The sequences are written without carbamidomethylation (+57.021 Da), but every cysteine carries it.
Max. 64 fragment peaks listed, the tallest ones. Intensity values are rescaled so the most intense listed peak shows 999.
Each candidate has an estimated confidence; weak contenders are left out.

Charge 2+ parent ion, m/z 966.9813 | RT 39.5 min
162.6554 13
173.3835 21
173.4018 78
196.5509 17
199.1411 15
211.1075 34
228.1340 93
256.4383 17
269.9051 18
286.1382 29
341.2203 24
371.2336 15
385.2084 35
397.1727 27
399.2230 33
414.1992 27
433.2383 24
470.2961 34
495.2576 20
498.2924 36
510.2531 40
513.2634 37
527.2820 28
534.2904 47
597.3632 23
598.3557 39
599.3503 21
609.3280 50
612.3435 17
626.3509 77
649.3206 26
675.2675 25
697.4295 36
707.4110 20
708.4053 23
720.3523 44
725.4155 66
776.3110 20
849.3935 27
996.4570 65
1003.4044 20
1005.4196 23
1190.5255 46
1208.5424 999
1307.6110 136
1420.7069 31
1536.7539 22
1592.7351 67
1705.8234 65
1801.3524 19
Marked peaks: 1208.5424 (y11), 1307.6110 (y12), 228.1340 (b2), 626.3509 (b6), 1592.7351 (y15), 725.4155 (b7), 1705.8234 (y16), 996.4570 (y9), 609.3280 (b6-17), 534.2904 (y5), 1190.5255 (y11-18), 720.3523 (y7), 598.3557 (a6), 513.2634 (b5), 385.2084 (internal-GDLV), 211.1075 (b2-17), 399.2230 (internal-LGDL), 1420.7069 (y13), 286.1382 (internal-LGD), 414.1992 (internal-QLGD), 849.3935 (y8), 649.3206 (y6), 433.2383 (y4), 341.2203 (b3), 708.4053 (b7-17), 495.2576 (b5-18), 707.4110 (b7-18)
Peptide call: VQLGDLVPDFEADTTQGK 99%
Mods: none; Formula: C84H133N21O31; Calculated monoisotopic mass: 1931.9476 Da; Explained intensity: 79%; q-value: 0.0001; Protein's organism: Ferrimicrobium acidiphilum; Precursor neutral mass: 1931.948 Da; Residues whose order the peaks leave open: V1-Q2, G4-D5, P8-D9, T15-K18

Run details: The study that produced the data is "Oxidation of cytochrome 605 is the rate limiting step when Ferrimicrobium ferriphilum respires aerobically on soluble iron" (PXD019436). The sample comes from Ferrimicrobium acidiphilum DSM 19497. Conditions of this sample: run type: fraction series; strain: DSM 19497; material: cells; fraction: basic reverse phase fraction 10. The proteins had been digested by trypsin. Mass spectrometer Orbitrap Fusion, fragmentation HCD.